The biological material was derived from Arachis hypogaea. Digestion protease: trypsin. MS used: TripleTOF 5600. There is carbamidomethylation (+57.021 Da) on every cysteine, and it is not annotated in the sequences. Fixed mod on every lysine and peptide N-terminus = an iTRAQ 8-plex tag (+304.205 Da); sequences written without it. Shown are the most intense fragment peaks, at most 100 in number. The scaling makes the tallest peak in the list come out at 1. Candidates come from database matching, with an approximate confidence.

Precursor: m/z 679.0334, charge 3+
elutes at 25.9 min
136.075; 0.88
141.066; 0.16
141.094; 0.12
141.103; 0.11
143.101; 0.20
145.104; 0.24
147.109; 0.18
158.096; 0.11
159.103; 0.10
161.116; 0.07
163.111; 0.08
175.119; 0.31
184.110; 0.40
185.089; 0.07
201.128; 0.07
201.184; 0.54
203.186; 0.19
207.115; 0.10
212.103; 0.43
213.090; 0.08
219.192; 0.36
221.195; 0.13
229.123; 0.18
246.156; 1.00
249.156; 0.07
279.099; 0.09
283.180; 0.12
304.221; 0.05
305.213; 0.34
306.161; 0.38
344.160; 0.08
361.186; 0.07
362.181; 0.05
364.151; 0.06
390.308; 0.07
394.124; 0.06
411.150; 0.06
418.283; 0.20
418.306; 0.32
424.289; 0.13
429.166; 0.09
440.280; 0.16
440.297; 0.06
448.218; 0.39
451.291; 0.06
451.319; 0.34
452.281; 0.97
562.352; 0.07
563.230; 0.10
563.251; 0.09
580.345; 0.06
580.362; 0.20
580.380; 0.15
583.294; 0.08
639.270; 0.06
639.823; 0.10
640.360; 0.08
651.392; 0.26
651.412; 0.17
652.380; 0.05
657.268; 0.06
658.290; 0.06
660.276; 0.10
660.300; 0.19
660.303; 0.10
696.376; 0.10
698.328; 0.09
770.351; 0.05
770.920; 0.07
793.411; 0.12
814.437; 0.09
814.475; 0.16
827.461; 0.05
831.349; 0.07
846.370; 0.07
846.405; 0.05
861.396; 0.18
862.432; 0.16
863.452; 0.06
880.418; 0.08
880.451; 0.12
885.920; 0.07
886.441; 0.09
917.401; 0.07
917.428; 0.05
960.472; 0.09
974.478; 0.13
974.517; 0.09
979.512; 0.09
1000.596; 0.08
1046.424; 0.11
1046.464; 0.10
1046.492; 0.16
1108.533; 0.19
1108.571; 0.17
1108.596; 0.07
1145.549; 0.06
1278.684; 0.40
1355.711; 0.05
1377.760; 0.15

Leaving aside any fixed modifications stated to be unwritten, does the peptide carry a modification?
Yes, it bears deamidation on N4.

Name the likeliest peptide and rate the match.
1) FPEN[+0.9840]SVELYAEK | 98%

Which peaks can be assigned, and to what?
[(451.319, "y1"), (580.362, "y2"), (651.392, "y3"), (814.475, "y4"), (452.281, "b1"), (793.411, "b4"), (880.451, "b5"), (979.512, "b6"), (1108.533, "b7"), (562.352, "y2-H2O"), (862.432, "b5-H2O"), (424.289, "a1"), (364.151, "YAE internal"), (429.166, "PEN[+0.9840]S internal"), (136.075, "Imm-Y"), (305.213, "intact tag")]

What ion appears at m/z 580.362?
The ion observed at m/z 580.362 is y2. It represents the last 2 residues (EK), charge 1+.